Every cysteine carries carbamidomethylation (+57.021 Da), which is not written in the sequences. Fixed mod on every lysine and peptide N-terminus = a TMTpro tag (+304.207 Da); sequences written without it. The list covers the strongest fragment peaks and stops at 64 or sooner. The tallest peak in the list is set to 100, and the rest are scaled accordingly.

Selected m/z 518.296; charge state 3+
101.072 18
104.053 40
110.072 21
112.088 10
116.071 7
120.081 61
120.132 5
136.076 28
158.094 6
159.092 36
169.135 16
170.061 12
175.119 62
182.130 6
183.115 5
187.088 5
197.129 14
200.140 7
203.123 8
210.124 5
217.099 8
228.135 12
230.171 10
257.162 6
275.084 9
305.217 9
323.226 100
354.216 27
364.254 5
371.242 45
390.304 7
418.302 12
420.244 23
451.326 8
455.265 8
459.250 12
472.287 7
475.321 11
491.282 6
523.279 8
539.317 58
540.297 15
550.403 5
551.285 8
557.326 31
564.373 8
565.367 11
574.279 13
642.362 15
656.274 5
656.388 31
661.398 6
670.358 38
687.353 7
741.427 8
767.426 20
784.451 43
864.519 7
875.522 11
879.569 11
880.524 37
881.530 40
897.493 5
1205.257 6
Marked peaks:
* 101.07 = Imm-Q
* 104.05 = Imm-M
* 112.09 = Imm-R-NH3
* 120.08 = Imm-F
* 158.09 = y(1)-NH3
* 159.09 = Imm-W
* 169.14 = int PV-CO
* 175.12 = y(1)
* 197.13 = int PV
* 200.14 = int VQ-CO
* 228.14 = int VQ
* 257.16 = y(2)-NH3
* 305.22 = cleaved tag
* 354.22 = y(3)-NH3
* 371.24 = y(3)
* 539.32 = b(2)
* 540.30 = y(4)-NH3
* 557.33 = y(4)
* 642.36 = a(3)
* 656.39 = y(5)
* 670.36 = b(3)
* 767.43 = y(6)-NH3
* 784.45 = y(6)
* 897.49 = b(5)
Call: FSMVQVWPVR (secure, 99%)
Mods: only the fixed ones
Chemical formula: C67[13C]7H114N16[15N]2O16S
Explained intensity: 55%
Bonds covered: 7 of 9
From protein: V-type proton ATPase catalytic subunit A (Atp6v1a, P50516)
Residues: 203-212
Organism: Mus musculus
Residues whose order the peaks leave open: F1-S2, P8-V9

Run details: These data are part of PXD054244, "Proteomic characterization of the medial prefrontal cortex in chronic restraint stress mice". Derived from Mus musculus. Conditions of this sample: material: medial prefrontal cortex. enzyme=trypsin. MS instrument: Orbitrap Fusion Lumos.